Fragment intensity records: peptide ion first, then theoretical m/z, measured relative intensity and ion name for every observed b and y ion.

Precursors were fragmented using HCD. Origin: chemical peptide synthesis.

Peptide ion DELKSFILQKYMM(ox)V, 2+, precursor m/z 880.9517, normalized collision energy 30
    245.077|100 b2
    265.122|57 y2
    358.161|43 b3
    396.162|29 y3
    486.256|29 b4
    521.277|29 y8^2
    559.225|14 y4
    573.288|29 b5
    683.374|14 b11^2
    687.320|57 y5
    702.375|57 y11^2
    720.356|29 b6
    748.895|29 b12^2
    815.379|29 y6
    822.412|43 b13^2
    823.438|14 y13^2
    833.440|29 b7
    928.463|71 y7
    946.524|29 b8
    1041.547|29 y8
    1074.583|29 b9
    1188.616|29 y9
    1275.648|57 y10

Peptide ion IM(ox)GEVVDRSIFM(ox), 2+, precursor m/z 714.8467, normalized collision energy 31
    166.053|41 y1
    261.127|41 b2
    313.122|64 y2
    318.148|12 b3
    426.206|2 y3
    447.191|19 b4
    502.247|5 b9^2
    546.259|5 b5
    558.790|3 b10^2
    645.328|2 b6
    658.305|11 y11^2
    669.339|10 y5
    760.355|2 b7
    784.366|28 y6
    883.434|47 y7
    916.456|2 b8
    982.503|36 y8
    1003.488|14 b9
    1111.545|8 y9
    1116.572|27 b10
    1168.567|100 y10
    1263.640|10 b11
    1315.602|6 y11

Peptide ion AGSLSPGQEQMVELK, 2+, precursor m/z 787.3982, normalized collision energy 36
    129.066|12 b2
    147.113|28 y1
    216.098|62 b3
    260.197|38 y2
    329.182|5 b4
    389.239|23 y3
    416.214|15 b5
    488.308|20 y4
    579.795|37 y10^2
    619.348|25 y5
    623.311|5 y11^2
    747.407|19 y6
    876.450|22 y7
    955.448|2 b10
    1004.508|8 y8
    1061.530|38 y9
    1158.582|100 y10
    1245.614|21 y11